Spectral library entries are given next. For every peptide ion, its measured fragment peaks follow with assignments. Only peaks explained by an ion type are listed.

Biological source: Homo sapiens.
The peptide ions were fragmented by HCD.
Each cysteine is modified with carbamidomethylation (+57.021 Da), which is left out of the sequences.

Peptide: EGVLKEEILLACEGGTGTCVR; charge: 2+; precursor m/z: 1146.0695
[1167.483,100] (y11)|[1280.569,76] (y12)|[286.138,74] (b3)|[1393.655,61] (y13)|[1096.443,52] (y10)|[807.375,42] (y8)|[242.186,38] (LK internal)|[175.118,34] (y1)
[785.401,32] (b7)|[1764.832,30] (y16)|[1137.065,29] (p-H2O++)|[638.349,28] (b6-H2O)|[898.487,25] (b8)|[656.355,25] (b6)|[1635.771,22] (y15)|[187.071,22] (b2)
[1011.564,20] (b9)|[767.382,18] (b7-H2O)|[371.228,17] (a4)|[500.268,17] (LKEE internal)|[936.411,16] (y9)|[1506.726,16] (y14)|[399.222,14] (b4)|[1892.902,12] (y17)
[880.460,11] (b8-H2O)|[258.144,8] (a3)|[485.258,7] (EEIL internal)|[527.316,6] (b5)|[1195.677,6] (b11)|[592.286,6] (y5)|[938.437,6] (y17-NH3++)|[1106.632,5] (b10-H2O)
[946.967,5] (y17++)|[750.351,5] (y7)|[693.336,4] (y6)
Match confidence: 99%

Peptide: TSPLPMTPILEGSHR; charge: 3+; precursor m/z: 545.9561
[908.496,100] (y8)|[183.150,87] (PL-CO internal)|[456.232,50] (y4)|[585.274,42] (y5)|[229.101,42] (PM internal)|[698.362,40] (y6)|[330.149,39] (PMT internal)|[211.144,28] (PL internal)
[161.092,27] (a2)|[1009.538,27] (y9)|[175.119,26] (y1)|[201.106,25] (PM-CO internal)|[619.325,24] (y11++)|[189.087,18] (b2)|[454.751,17] (y8++)|[540.287,16] (PLPMT internal)
[312.139,12] (PMT-H2O internal)|[1237.642,10] (b12)|[505.275,6] (y9++)|[243.134,6] (LE internal)|[610.316,6] (y11-H2O++)|[268.130,6] (b3-H2O)|[1140.585,6] (y10)|[567.266,5] (y5-H2O)
[199.108,4] (TP internal)|[399.214,3] (y3)
Match confidence: 99%

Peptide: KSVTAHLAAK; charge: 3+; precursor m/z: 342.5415
[159.113,100] (SV-CO internal)|[129.102,72] (y1-H2O)|[711.415,67] (y7)|[110.072,61] (immonium H)|[402.271,34] (y4)|[130.087,33] (y1-NH3)|[147.113,32] (y1)|[336.865,32] (p-NH3+++)
[187.108,31] (SV internal)|[356.211,30] (y7++)|[289.187,30] (y3)|[449.263,24] (y9++)|[218.150,23] (y2)|[539.329,22] (y5)|[304.162,19] (b6-NH3++)|[270.169,19] (y5++)
[610.369,17] (y6)|[312.678,17] (b6++)|[624.350,15] (b6)|[487.292,14] (b5)|[423.236,13] (TAHL internal)|[310.150,13] (TAH internal)|[393.225,11] (AHLA internal)|[369.220,10] (b7++)
[405.746,10] (y8++)|[251.151,10] (HL internal)|[322.189,9] (AHL internal)|[360.706,9] (b7-NH3++)|[185.129,8] (LA internal)|[470.263,8] (b5-NH3)|[607.320,7] (b6-NH3)|[305.686,6] (y6++)
[396.223,6] (b8-NH3++)|[404.738,5] (b8++)|[169.097,4] (SV-H2O internal)|[469.275,4] (b5-H2O)|[693.402,4] (y7-H2O)|[199.108,4] (b2-NH3)|[201.124,4] (y2-NH3)|[440.257,4] (b9++)
[398.240,3] (b4-H2O)
Match confidence: 99%

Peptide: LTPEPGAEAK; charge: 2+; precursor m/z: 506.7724
[572.308,100] (y6)|[227.104,40] (PE internal)|[199.109,33] (TP internal)|[798.404,21] (y8)|[399.706,20] (y8++)|[187.145,19] (a2)|[355.163,12] (EPGA internal)|[215.140,12] (b2)
[218.151,10] (y2)|[426.199,8] (PGAEA internal)|[554.297,7] (y6-H2O)|[286.657,6] (y6++)|[701.350,4] (y7)|[226.120,4] (PGA internal)|[683.338,4] (y7-H2O)|[209.094,3] (PE-H2O internal)
[475.255,3] (y5)|[129.104,3] (y1-H2O)|[581.256,2] (PEPGAE internal)|[418.234,1] (y4)|[155.083,1] (PG internal)|[147.114,1] (y1)|[347.196,1] (y3)|[181.098,1] (TP-H2O internal)
Match confidence: 99%